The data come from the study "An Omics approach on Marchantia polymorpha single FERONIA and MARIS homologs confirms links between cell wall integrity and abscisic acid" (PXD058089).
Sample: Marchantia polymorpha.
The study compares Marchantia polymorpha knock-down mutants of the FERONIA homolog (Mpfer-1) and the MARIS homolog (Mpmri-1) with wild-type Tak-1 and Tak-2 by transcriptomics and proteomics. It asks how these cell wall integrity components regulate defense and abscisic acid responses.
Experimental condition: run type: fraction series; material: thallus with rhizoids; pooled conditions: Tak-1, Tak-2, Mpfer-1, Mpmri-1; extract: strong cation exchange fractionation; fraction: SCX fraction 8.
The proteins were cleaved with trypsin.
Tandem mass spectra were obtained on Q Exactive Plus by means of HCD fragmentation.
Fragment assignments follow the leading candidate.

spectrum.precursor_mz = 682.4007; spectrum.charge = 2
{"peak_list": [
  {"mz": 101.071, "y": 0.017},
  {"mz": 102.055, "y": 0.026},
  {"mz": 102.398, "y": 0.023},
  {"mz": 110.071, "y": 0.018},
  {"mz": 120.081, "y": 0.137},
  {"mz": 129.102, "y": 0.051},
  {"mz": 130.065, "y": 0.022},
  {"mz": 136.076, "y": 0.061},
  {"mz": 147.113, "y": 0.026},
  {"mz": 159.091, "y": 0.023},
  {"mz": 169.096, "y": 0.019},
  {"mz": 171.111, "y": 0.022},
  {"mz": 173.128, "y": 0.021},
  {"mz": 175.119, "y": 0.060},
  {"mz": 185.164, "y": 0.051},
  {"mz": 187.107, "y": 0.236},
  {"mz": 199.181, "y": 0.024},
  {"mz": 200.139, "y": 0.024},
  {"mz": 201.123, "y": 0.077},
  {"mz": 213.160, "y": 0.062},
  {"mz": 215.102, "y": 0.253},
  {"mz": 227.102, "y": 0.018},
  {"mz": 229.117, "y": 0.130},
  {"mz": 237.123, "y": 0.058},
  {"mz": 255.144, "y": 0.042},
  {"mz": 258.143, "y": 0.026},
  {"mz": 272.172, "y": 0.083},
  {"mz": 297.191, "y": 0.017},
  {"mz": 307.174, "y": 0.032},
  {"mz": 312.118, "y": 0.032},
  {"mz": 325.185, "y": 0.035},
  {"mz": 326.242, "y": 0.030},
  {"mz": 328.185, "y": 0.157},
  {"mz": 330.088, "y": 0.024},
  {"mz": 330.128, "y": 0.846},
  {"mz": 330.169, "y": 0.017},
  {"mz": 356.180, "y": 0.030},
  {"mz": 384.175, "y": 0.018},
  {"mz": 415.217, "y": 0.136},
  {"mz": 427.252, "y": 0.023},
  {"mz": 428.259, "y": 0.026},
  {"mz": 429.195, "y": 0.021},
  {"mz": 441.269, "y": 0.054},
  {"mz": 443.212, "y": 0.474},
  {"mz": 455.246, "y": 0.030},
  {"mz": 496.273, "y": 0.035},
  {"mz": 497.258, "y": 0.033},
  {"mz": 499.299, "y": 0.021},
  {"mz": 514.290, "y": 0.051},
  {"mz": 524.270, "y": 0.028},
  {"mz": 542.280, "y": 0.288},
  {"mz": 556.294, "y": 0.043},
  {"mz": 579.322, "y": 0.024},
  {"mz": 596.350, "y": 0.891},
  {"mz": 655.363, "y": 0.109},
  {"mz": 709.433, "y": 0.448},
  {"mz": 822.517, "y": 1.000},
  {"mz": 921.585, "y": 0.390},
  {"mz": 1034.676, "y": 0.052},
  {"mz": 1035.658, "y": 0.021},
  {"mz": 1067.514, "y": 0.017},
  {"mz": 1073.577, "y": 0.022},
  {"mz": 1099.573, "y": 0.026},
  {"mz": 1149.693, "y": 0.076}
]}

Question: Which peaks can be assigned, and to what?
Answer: [(169.096, "internal PA"), (175.119, "y1"), (185.164, "internal LV-CO"), (187.107, "a2"), (201.123, "internal DL-CO"), (213.160, "internal LV"), (215.102, "b2"), (229.117, "internal DL"), (255.144, "y2-NH3"), (272.172, "y2"), (312.118, "b3-H2O"), (325.185, "internal PAGV"), (326.242, "internal LVI"), (328.185, "internal VDL"), (330.128, "b3"), (415.217, "a4"), (427.252, "internal VDLV"), (428.259, "y4"), (441.269, "internal DLVI"), (443.212, "b4"), (499.299, "y5"), (524.270, "b5-H2O"), (542.280, "b5"), (579.322, "y6-NH3"), (596.350, "y6"), (655.363, "b6"), (709.433, "y7"), (822.517, "y8"), (921.585, "y9"), (1034.676, "y10"), (1149.693, "y11")]

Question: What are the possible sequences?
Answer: DVDLVIIPAGVPR
Conf.: 0.99

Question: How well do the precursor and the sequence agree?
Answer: The theoretical m/z is 682.4008, which gives an error of -0.2 ppm.

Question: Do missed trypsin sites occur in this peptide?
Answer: It has none.

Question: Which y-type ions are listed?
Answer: y1, y2, y4, y5, y6, y7, y8, y9, y10 and y11.

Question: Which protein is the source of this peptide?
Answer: malate dehydrogenase (AXG93_3756s1060, A0A176VFG8), residues 206 to 218 (not unique: other genes encoding it, 1).